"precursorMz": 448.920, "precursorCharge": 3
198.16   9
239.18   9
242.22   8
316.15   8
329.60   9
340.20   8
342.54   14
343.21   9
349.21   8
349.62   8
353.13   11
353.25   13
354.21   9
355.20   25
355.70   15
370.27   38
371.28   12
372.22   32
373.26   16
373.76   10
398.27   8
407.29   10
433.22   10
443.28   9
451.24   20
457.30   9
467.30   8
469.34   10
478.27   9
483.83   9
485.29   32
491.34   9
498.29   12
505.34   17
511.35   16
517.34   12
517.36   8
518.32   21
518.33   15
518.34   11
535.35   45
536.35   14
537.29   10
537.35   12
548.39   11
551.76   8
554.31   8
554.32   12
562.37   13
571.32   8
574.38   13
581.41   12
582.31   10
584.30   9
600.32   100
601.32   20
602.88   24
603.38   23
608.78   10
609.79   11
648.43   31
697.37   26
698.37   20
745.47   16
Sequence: NKELDPIQKLF - near certain
Elemental formula: C62H101N15O18
Monoisotopic mass: 1343.7449 Da
Backbone bonds with an ion: 7 of 10
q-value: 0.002
Observed mass: 1343.738 Da
Residues whose order the peaks leave open: N1-K2, K9-F11
Peak identities:
mz,ion
407.29,y3 +KLF
535.35,y4 +Q
648.43,y5 +I
745.47,y6 +P
551.76,y9^2+ +ELD
372.22,b3 +NKE
485.29,b4 +L
600.32,b5 +D
697.37,b6 +P
349.21,b6^2+
517.34,y4-18
518.32,y4-17
355.20,b3-17
467.30,b4-18
536.35,y4 13C
601.32,b5 13C

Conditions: The material is from Homo sapiens. Conditions of this sample: material: neural retina; clinical group: healthy (no visual impairment). enzyme=chymotrypsin. Mass spectrometer: timsTOF Pro 2. Expect fragment mass errors of up to 0.5 m/z.